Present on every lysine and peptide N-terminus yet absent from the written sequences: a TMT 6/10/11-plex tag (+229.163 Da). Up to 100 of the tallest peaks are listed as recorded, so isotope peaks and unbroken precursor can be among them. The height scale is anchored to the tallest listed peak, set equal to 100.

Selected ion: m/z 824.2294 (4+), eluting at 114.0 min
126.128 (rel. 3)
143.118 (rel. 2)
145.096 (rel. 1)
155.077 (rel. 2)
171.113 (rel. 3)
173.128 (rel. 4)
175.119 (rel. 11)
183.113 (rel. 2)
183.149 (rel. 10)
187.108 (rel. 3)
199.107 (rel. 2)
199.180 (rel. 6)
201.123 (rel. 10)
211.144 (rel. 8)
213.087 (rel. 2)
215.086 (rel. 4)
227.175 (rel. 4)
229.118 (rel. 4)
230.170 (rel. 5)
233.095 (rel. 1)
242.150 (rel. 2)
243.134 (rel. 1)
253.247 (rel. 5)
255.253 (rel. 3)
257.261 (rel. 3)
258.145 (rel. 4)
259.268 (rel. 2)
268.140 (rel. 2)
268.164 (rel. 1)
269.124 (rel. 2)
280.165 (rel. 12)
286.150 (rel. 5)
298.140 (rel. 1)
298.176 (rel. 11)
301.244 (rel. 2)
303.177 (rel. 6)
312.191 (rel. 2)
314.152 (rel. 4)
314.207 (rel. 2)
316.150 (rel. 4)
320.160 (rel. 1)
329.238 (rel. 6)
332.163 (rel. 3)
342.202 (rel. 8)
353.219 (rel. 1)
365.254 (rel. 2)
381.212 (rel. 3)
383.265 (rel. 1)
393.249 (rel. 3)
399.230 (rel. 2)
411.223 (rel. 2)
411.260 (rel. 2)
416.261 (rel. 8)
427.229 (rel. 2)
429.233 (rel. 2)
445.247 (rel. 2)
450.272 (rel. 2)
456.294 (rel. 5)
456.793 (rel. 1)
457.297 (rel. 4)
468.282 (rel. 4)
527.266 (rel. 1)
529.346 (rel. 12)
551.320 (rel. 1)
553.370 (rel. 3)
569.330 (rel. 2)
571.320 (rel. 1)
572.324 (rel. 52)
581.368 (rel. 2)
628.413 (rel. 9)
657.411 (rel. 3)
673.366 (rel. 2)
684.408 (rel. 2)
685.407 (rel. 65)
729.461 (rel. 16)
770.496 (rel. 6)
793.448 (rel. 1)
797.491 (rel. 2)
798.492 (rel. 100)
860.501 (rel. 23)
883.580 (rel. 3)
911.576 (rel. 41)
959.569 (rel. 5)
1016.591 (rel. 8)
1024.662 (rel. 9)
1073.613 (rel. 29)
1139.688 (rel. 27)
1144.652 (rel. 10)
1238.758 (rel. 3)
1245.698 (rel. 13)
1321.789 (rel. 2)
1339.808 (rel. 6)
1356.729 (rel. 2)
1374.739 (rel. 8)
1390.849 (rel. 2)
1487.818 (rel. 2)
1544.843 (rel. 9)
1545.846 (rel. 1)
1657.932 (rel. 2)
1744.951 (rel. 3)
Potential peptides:
* VQDLLLLDVTPLSLGLETAGGVMTVLIQR (confidence 0.99)
Modified residues: only the fixed ones
Chemical formula: C145[13C]4H258N35[15N]O44S
Monoisotopic mass: 3292.8883 Da
Mass error: +0.1 ppm
Bonds covered: 26 of 28
Marked peaks:
y1 175.119
y2 303.177
y3 416.261
y4 529.346
y5 628.413
y6 729.461
y7 860.501
y8 959.569
y9 1016.591
y10 1073.613
y11 1144.652
y12 1245.698
y13 1374.739
y14 1487.818
y15 1544.843
y16 1657.932
y17 1744.951
b1 329.238
b3 572.324
b4 685.407
b5 798.492
b6 911.576
b7 1024.662
b8 1139.688
b9 1238.758
b10 1339.808
y2-NH3 286.150
y13-H2O 1356.729
b10-H2O 1321.789
a1 301.244
a4 657.411
a5 770.496
a6 883.580
internal LG-CO 143.118
internal LG 171.113
internal VT-CO 173.128
internal VT-H2O 183.113
internal PL-CO 183.149
internal TP 199.107
internal LL-CO 199.180
internal VT 201.123
internal PL 211.144
internal MT-H2O 215.086
internal LL 227.175
internal DL 229.118
internal MT 233.095
internal IQ 242.150
internal LE 243.134
internal SLG 258.145
internal VTP-H2O 280.165
internal DVT-H2O 298.140
internal VTP 298.176
internal TPL 312.191
internal VMT-H2O 314.152
internal LSL 314.207
internal DVT 316.150
internal VMT 332.163
internal DLL 342.202
internal VTPL 411.260
internal LDVT 429.233
internal MTVL 445.247
internal PLSLG 468.282
internal PLSLGL 581.368
intact tag 230.170
reporter 126.128
y15+i 1545.846

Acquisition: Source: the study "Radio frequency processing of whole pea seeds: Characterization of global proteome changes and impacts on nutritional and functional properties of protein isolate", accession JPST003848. Biological source: Lathyrus oleraceus subsp. oleraceus. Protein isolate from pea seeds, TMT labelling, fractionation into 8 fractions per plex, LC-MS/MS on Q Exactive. The peptides result from digestion with trypsin. MS/MS acquired on Q Exactive.